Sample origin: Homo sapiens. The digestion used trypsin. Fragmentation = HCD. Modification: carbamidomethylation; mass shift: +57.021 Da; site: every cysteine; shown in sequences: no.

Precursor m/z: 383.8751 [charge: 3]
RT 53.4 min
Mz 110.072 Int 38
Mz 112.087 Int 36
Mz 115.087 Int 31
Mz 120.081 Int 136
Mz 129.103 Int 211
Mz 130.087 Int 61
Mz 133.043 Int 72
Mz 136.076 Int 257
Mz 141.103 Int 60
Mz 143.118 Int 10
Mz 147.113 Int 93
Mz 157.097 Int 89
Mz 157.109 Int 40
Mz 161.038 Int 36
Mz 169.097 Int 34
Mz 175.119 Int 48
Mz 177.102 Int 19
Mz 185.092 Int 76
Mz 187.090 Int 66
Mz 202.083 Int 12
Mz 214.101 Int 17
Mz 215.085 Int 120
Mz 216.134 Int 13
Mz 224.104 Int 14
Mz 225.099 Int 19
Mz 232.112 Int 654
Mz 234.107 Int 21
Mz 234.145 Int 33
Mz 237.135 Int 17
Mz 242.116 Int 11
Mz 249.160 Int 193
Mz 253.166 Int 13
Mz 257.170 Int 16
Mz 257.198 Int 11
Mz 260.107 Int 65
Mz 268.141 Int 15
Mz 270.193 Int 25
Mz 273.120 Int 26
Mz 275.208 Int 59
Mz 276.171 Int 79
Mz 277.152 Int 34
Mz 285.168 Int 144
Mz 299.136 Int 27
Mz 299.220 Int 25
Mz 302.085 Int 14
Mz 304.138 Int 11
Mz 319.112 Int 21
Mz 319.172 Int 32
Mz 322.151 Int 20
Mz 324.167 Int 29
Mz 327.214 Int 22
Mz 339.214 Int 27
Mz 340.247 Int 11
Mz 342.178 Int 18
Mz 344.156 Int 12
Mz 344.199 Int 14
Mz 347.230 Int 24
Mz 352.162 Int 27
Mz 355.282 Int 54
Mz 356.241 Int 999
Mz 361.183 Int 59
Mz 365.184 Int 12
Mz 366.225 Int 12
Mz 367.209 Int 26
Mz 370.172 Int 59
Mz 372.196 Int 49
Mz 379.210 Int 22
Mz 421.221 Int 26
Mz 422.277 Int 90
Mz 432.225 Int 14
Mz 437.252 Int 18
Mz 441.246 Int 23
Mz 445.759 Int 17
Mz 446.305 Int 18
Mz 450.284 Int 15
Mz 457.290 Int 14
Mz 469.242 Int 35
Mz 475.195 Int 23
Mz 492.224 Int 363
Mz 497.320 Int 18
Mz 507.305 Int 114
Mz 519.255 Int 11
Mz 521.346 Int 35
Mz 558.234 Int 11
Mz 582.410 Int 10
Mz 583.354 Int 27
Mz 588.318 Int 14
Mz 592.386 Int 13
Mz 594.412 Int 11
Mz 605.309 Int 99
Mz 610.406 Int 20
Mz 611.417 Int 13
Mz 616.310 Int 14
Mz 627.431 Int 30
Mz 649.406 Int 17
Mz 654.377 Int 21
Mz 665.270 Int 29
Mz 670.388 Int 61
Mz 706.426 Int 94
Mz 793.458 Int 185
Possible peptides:
1. CVPSGGAVFKK: 99%
Modified residues: only the fixed ones | Molecular formula: C51H84N14O14S | Monoisotopic mass: 1148.6012 Da | Intensity explained: 33% | Protein: Cilia- and flagella-associated protein 298 (CFAP298, P57076) | Location: 83-93 | Species: Homo sapiens | Precursor neutral mass: 1148.603 Da | Order taken from the database: C1-V2
Fragment ions: 147.113 (y1 +K), 275.208 (y2 +K), 422.277 (y3 +F), 521.346 (y4 +V), 592.386 (y5 +A), 649.406 (y6 +G), 706.426 (y7 +G), 793.458 (y8 +S), 445.759 (y9^2 +P), 260.107 (b2 +CV), 558.234 (b6), 129.103 (y1-H2O), 130.087 (y1-NH3), 257.198 (y2-H2O), 133.043 (a1), 232.112 (a2), 202.083 (internal-SGG), 224.104 (internal-PSG-H2O), 242.116 (internal-PSG), 273.120 (internal-SGGA), 299.136 (internal-PSGG), 370.172 (internal-PSGGA), 469.242 (internal-PSGGAV), 120.081 (F immonium)